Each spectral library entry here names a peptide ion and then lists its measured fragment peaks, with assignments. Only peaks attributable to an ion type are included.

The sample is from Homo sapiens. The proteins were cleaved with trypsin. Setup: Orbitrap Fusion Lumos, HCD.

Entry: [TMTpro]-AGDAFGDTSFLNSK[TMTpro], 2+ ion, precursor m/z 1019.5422
1. 305.214, 27 [intact tag]
2. 348.256, 13 [a1]
3. 376.252, 39 [b1]
4. 451.320, 40 [y1]
5. 538.352, 49 [y2]
6. 548.300, 100 [b3]
7. 619.338, 35 [b4]
8. 652.395, 47 [y3]
9. 765.479, 28 [y4]
10. 766.405, 27 [b5]
11. 912.548, 16 [y5]
12. 913.549, 17 [y5 iso1]
13. 938.454, 53 [b7]
14. 999.579, 13 [y6]
15. 1011.036, 32 [precursor-NH3^2]
16. 1100.626, 35 [y7]
17. 1101.630, 39 [y7 iso1]
18. 1126.534, 13 [b9]
19. 1127.537, 15 [b9 iso1]
20. 1272.678, 18 [y9]
21. 1273.681, 24 [y9 iso1]
22. 1386.686, 17 [b11]
23. 1490.783, 15 [y11]
Estimated confidence: 0.99

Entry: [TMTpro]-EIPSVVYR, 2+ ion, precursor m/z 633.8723
1. 136.076, 20 [Y immonium]
2. 175.119, 100 [y1]
3. 284.161, 17 [internal PSV]
4. 305.215, 21 [intact tag]
5. 321.156, 35 [y2-NH3]
6. 406.263, 15 [a1]
7. 434.259, 74 [b1]
8. 519.348, 16 [a2]
9. 547.343, 66 [b2]
10. 624.867, 15 [precursor-H2O^2]
11. 703.379, 25 [y6-NH3]
12. 713.417, 20 [b4-H2O]
13. 720.406, 63 [y6]
14. 731.428, 35 [b4]
15. 802.499, 14 [a5]
16. 830.497, 58 [b5]
17. 833.490, 89 [y7]
18. 929.566, 56 [b6]
Estimated confidence: 0.99

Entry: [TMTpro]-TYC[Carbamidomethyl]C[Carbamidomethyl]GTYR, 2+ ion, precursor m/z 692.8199
1. 136.076, 53 [Y immonium]
2. 175.119, 100 [y1]
3. 321.156, 36 [y2-NH3]
4. 338.183, 24 [y2]
5. 406.263, 41 [b1]
6. 496.252, 32 [y4]
7. 569.327, 38 [b2]
8. 656.282, 26 [y5]
9. 683.815, 26 [precursor-H2O^2]
10. 729.358, 51 [b3]
11. 816.313, 24 [y6]
12. 946.408, 41 [b5]
13. 979.376, 56 [y7]
14. 1029.447, 28 [b6-H2O]
15. 1047.457, 63 [b6]
Estimated confidence: 0.99

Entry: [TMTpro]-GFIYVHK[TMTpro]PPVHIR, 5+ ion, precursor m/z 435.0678
1. 110.071, 51 [H immonium]
2. 120.081, 34 [F immonium]
3. 136.076, 63 [Y immonium]
4. 175.119, 15 [y1]
5. 213.134, 8 [y3^2]
6. 237.134, 13 [internal VH]
7. 288.203, 12 [y2]
8. 305.214, 46 [intact tag]
9. 311.195, 17 [y5^2]
10. 359.721, 34 [y6^2]
11. 362.236, 66 [b1]
12. 400.198, 15 [internal YVH]
13. 408.235, 5 [y3-NH3]
14. 425.262, 22 [y3]
15. 481.309, 33 [a2]
16. 509.304, 100 [b2]
17. 524.330, 7 [y4]
18. 570.368, 7 [internal HK[TMTpro]]
19. 575.872, 15 [y7^2]
20. 594.393, 8 [a3]
21. 621.383, 48 [y5]
22. 622.388, 53 [b3]
23. 701.409, 11 [y6-NH3]
24. 718.436, 91 [y6]
25. 785.452, 14 [b4]
26. 884.521, 8 [b5]
Estimated confidence: 0.99

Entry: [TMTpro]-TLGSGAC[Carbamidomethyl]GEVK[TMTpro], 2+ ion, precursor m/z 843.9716
1. 305.214, 23 [intact tag]
2. 406.262, 56 [b1]
3. 451.319, 100 [y1]
4. 519.345, 23 [b2]
5. 550.388, 41 [y2]
6. 736.453, 37 [y4]
7. 791.462, 27 [b6]
8. 896.482, 23 [y5]
9. 951.489, 24 [b7]
10. 952.492, 24 [b7 iso1]
11. 1024.541, 18 [y7]
12. 1137.547, 38 [b9]
13. 1168.602, 20 [y9]
14. 1236.619, 27 [b10]
15. 1281.680, 20 [y10]
Estimated confidence: 0.99